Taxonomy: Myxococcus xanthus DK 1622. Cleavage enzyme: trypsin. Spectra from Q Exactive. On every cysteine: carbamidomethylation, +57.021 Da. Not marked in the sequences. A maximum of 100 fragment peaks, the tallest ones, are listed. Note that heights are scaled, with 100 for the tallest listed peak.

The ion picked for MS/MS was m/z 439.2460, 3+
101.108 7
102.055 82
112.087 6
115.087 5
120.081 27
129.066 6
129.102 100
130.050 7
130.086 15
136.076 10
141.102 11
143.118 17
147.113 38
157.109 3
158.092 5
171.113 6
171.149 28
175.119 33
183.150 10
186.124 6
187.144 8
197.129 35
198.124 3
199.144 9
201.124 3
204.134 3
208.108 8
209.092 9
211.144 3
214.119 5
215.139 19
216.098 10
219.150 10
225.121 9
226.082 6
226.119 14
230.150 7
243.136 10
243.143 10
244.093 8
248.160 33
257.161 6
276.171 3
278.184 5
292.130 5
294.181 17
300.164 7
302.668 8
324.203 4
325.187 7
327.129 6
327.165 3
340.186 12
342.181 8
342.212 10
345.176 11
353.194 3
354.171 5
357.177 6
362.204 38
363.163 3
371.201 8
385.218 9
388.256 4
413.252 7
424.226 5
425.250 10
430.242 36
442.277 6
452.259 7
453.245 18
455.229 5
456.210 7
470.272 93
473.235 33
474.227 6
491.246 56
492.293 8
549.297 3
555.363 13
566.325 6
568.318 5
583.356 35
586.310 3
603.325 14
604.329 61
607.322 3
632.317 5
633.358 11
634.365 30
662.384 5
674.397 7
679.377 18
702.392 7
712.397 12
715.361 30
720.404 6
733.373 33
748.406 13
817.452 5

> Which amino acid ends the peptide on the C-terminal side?
K (lysine).

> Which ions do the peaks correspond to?
y1 at 147.11 | y2 at 248.16 | y3 at 362.20 | y4 at 491.25 | y5 at 604.33 | y5²⁺ at 302.67 | y6 at 733.37 | b2 at 243.14 | b3 at 342.21 | b4 at 413.25 | b5 at 470.27 | b6 at 583.36 | b7 at 712.40 | y1-H2O at 129.10 | y1-NH3 at 130.09 | y2-H2O at 230.15 | y3-NH3 at 345.18 | y4-H2O at 473.24 | y6-H2O at 715.36 | b2-NH3 at 226.12 | b3-H2O at 324.20 | b3-NH3 at 325.19 | b4-H2O²⁺ at 198.12 | b5-H2O at 452.26 | b5-NH3 at 453.25 | b6-NH3 at 566.33 | a1 at 101.11 | a5 at 442.28 | a6 at 555.36 | int AG at 129.07 | int VA-CO at 143.12 | int VA at 171.11 | int NV-CO at 186.12 | int NV at 214.12 | int IE-CO at 215.14 | int NT at 216.10 | int EN-H2O at 226.08 | int IE at 243.14 | int EN at 244.09 | int IEN at 357.18 | imm E at 102.06

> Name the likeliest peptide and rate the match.
KNVAGIEIENTK 0.99
Apparently also in the isolation window: RIDAFVR (2+), giving y1 at 175.12 | b3 at 385.22 | y4 at 492.29 | b5 at 603.33 | y5 at 607.32 | b6 at 702.39 | y6 at 720.40